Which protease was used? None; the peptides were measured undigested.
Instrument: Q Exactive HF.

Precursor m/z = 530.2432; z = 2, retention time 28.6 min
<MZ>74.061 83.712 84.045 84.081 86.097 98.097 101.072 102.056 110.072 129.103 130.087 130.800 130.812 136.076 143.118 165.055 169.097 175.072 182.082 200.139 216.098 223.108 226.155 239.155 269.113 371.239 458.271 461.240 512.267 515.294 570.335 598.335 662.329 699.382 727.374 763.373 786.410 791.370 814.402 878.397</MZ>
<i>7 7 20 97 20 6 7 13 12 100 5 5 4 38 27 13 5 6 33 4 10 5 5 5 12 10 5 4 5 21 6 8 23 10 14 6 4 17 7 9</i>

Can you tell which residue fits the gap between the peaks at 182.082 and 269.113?
The spacing comes out at 87.031. That corresponds to serine (S), residue mass 87.032.

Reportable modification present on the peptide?
Yes, it is modified: oxidation on M6.

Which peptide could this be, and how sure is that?
RTLSGM(ox)ESY (99%)

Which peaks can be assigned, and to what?
182.082: y1, 269.113: y2, 371.239: b3, 458.271: b4, 515.294: b5, 662.329: b6, 791.370: b7, 878.397: b8, 727.374: b7-CH4SO, 814.402: b8-CH4SO, 763.373: a7, 74.061: imm. T, 84.045: imm. E-H2O, 86.097: imm. L/I, 102.056: imm. E, 136.076: imm. Y